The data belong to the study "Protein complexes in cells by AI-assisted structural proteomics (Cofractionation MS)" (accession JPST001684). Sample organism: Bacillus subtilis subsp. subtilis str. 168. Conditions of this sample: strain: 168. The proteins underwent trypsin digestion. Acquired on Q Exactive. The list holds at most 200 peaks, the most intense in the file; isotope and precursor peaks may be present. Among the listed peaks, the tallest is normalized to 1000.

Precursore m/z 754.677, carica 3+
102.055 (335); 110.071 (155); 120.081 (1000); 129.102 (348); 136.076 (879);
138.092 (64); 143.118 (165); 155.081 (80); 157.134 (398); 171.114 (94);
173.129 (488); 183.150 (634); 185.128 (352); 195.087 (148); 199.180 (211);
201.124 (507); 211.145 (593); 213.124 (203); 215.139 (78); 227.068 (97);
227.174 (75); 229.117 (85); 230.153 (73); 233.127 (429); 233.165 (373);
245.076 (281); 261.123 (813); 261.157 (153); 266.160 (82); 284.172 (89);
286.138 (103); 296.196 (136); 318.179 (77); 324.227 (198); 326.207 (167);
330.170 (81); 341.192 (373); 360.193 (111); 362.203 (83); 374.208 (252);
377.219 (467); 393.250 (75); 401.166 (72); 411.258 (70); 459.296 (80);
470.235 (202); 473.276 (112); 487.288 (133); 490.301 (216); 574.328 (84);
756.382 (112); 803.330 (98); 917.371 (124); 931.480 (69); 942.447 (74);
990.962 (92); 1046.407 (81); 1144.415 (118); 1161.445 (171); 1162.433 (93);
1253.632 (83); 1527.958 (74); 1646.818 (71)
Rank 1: YPIISIEDGLDENDW[Dioxidation]EGHK 85%
Modifications: dioxidation on W15
Matched intensity: 39%
Bonds covered: 12 of 18
Protein match: Enolase (eno, P37869)
Residues: 281-299
Organism: Bacillus subtilis
Stretches of unproven order: Y1-P2, I6-D8, G9-L10, D14-W15, H18-K19
Fragment ions:
immonium Y 136.076
b2 261.123
a2 233.127
y3 341.192
y1-H2O 129.102
immonium E 102.055
b3 374.208
y4 470.235
internal PII 324.227
y9 1161.445
immonium H 110.071
b4 487.288
y7 917.371
y9-NH3 1144.415
internal DGL 286.138
y6 803.330
y2 284.172
b5 574.328
y2-H2O 266.160
y8 1046.407
a4 459.296
internal DGLD 401.166
internal PIIS 411.258
b8 931.480